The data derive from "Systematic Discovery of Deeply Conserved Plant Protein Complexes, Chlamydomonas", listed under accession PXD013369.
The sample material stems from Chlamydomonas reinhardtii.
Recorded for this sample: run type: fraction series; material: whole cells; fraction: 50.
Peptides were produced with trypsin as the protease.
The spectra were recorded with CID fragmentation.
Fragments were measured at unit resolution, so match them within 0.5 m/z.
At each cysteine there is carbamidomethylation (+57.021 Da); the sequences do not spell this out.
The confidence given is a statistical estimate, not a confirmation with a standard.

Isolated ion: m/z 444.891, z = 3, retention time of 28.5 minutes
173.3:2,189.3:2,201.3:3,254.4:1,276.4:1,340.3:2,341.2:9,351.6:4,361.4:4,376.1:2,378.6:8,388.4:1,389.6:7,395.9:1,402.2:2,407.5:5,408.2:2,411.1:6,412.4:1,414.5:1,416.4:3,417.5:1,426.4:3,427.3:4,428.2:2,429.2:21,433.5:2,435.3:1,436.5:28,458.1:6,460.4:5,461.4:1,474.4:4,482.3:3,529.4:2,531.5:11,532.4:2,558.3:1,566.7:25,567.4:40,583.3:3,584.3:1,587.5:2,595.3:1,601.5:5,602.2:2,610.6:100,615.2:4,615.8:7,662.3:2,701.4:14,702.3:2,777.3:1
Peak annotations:
201.3: b2
436.5: y3
531.5: y8^2+
566.7: y9^2+
583.3: y4
584.3: y4 iso1
610.6: y10^2+
Potential peptides: {"ISAFHGHFFNR": "firm, 99%"}
Mods: none
Calculated monoisotopic mass: 1331.6523 Da
Bond coverage: 5 of 10
Source protein: COP-II coat subunit (CHLRE_02g091150v5, A0A2K3E191)
Protein's organism: Chlamydomonas reinhardtii